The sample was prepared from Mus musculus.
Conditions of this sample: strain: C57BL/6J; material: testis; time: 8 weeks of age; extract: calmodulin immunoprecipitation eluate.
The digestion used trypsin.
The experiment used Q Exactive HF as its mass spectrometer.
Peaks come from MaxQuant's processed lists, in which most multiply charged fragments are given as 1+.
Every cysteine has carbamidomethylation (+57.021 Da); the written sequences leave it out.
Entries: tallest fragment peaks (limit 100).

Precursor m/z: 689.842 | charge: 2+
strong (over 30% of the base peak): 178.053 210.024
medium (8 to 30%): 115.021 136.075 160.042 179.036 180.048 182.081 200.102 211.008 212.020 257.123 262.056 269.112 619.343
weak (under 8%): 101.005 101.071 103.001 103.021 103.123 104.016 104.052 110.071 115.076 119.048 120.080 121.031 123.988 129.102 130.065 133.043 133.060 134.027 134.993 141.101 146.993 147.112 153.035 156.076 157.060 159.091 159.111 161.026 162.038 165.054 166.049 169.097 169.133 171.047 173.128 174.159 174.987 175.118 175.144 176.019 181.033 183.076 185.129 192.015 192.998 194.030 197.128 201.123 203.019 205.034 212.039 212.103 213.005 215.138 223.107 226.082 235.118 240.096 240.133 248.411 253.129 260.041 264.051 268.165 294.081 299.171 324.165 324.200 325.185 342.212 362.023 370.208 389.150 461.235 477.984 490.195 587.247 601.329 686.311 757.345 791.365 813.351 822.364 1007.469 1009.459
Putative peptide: AQGLPVTCEVAPH
ID confidence: 0.85
Close rivals: none in contention
Modified residues: only the fixed ones; Calculated monoisotopic mass: 1377.6711 Da; Bond coverage: 7 of 12; Protein match: Multifunctional protein CAD (Cad, B2RQC6); Species: Mus musculus; Measured neutral mass: 1377.669 Da; Residues the ladder does not order: A1-Q2, P5-V6, T7-V10
Assignments:
156.08 → y1
253.13 → y2
324.17 → y3
813.35 → y7
200.10 → b2
257.12 → b3
370.21 → b4
235.12 → y2-H2O
183.08 → b2-NH3
240.10 → b3-NH3
342.21 → a4
101.07 → Imm-Q
110.07 → Imm-H
133.04 → Imm-C(cam)